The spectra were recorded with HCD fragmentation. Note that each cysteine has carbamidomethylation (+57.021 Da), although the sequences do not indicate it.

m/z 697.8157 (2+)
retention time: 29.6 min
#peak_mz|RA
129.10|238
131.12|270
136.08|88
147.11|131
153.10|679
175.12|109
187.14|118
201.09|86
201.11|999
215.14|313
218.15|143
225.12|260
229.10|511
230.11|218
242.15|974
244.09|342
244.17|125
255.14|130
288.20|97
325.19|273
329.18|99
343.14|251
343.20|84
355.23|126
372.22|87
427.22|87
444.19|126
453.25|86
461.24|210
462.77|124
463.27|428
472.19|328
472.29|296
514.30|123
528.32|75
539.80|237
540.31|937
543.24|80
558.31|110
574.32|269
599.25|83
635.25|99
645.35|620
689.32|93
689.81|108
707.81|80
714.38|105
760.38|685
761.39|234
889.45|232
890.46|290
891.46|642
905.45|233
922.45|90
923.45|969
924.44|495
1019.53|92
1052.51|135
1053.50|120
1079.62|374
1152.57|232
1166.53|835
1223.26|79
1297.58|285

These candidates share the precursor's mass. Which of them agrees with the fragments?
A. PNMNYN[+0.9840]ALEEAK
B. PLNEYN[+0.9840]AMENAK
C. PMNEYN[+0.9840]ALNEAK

Answer: C

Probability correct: 0.99
Fragment ions:
147.11,y1
218.15,y2
461.24,y4
574.32,y5
645.35,y6
760.38,y7
923.45,y8
1052.51,y9
1166.53,y10
1297.58,y11
229.10,b2
343.14,b3
472.19,b4
635.25,b5
129.10,y1-H2O
329.18,y3-H2O
905.45,y8-H2O
201.11,a2
444.19,a4
136.08,immonium Y